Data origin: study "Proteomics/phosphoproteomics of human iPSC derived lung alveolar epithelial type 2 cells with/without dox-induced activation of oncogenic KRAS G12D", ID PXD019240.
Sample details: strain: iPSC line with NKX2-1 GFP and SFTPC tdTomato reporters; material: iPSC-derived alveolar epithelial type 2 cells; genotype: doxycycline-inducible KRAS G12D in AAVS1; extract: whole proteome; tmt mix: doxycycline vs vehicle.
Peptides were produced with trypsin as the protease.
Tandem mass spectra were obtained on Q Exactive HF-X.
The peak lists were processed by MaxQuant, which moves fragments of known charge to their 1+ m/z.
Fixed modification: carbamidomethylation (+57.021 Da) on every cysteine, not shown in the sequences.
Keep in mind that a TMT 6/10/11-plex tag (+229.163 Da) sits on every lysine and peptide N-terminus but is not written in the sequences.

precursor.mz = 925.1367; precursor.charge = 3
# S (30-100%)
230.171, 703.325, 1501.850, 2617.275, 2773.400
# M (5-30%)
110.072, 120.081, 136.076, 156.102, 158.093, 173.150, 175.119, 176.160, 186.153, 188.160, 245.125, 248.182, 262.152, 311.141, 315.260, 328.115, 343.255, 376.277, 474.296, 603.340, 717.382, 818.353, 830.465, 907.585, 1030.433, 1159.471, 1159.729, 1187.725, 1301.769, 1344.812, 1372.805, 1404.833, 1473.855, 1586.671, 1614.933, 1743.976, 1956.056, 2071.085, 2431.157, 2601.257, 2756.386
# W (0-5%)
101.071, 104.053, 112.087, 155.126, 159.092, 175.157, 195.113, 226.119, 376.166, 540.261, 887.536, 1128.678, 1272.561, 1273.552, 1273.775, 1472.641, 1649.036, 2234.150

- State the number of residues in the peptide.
  Length: 19 residues.

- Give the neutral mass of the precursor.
  (m/z − 1.00728) × 3 = 2772.388 Da.

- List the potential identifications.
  {"IMENLKNAEIEPDDYFMSR": "99%"}

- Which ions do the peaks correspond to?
  * 104.053 = Imm-M
* 112.087 = Imm-R-NH3
* 120.081 = Imm-F
* 136.076 = Imm-Y
* 158.093 = y1-NH3
* 175.119 = y1
* 230.171 = cleaved tag
* 245.125 = y2-NH3
* 262.152 = y2
* 311.141 = int(YF)
* 315.260 = a1
* 328.115 = int(PDD)
* 343.255 = b1
* 376.166 = y3-NH3
* 474.296 = b2
* 540.261 = y4
* 603.340 = b3
* 703.325 = y5
* 717.382 = b4
* 818.353 = y6
* 830.465 = b5
* 1030.433 = y8
* 1159.471 = y9
* 1159.729 = a6
* 1187.725 = b6
* 1272.561 = y10
* 1273.775 = a7
* 1301.769 = b7
* 1344.812 = a8
* 1372.805 = b8
* 1472.641 = y12
* 1473.855 = a9
* 1501.850 = b9
* 1586.671 = y13
* 1614.933 = b10
* 1743.976 = b11
* 1956.056 = b13
* 2071.085 = b14
* 2234.150 = b15
* 2431.157 = y18
* 2773.400 = parent

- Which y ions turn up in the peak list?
  y1, y2, y4, y5, y6, y8, y9, y10, y12, y13 and y18.

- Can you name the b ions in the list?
  b1, b2, b3, b4, b5, b6, b7, b8, b9, b10, b11, b13, b14 and b15.

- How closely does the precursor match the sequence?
  The error is +0.5 ppm, given a calculated m/z of 925.1362.